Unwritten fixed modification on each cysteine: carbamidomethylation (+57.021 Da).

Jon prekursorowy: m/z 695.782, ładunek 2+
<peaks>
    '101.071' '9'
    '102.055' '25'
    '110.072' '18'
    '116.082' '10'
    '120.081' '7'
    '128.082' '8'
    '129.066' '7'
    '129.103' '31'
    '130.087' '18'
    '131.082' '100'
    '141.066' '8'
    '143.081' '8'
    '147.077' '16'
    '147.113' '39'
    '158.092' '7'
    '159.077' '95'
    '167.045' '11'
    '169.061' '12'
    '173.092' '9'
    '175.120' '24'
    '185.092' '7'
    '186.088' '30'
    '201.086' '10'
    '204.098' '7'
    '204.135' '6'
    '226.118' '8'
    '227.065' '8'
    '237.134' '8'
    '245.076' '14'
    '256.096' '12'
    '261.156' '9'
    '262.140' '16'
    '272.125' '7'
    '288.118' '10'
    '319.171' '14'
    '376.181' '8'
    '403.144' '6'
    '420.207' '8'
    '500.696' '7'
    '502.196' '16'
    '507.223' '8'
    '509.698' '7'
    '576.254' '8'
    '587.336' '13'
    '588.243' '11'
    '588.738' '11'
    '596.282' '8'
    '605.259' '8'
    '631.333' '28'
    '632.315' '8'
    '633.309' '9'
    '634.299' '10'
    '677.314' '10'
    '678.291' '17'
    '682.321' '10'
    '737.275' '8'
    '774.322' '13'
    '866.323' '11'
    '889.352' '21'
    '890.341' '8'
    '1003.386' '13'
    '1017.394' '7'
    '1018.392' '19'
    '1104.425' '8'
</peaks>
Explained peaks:
| m/z | ion |
|---|---|
| 101.071 | Imm-Q |
| 102.055 | Imm-E |
| 110.072 | Imm-H |
| 129.103 | y1-H2O |
| 130.087 | y1-NH3 |
| 147.113 | y1 |
| 158.092 | a2 |
| 169.061 | b2-NH3 |
| 186.088 | b2 |
| 262.140 | y2 |
| 376.181 | y3 |
| 502.196 | y8++ |
| 507.223 | y4 |
| 737.275 | y6 |
| 866.323 | y7 |
| 1003.386 | y8 |
| 1104.425 | y9 |
Best candidate: GQTTHEDDMNDK
Confidence: very strong, 99%
Mods: none
Elemental formula: C53H83N17O25S
Matched intensity: 29%
Cleavages seen: 9 of 11
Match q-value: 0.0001
Protein match: Tubulin gamma chain (tbg-1, P34475)
Protein positions: 37-48

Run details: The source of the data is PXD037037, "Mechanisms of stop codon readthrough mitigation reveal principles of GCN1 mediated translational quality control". Organisms in this study: Caenorhabditis elegans and Homo sapiens. Digestion of the proteins employed trypsin. Instrument used: Q Exactive HF. Fragmentation used: HCD.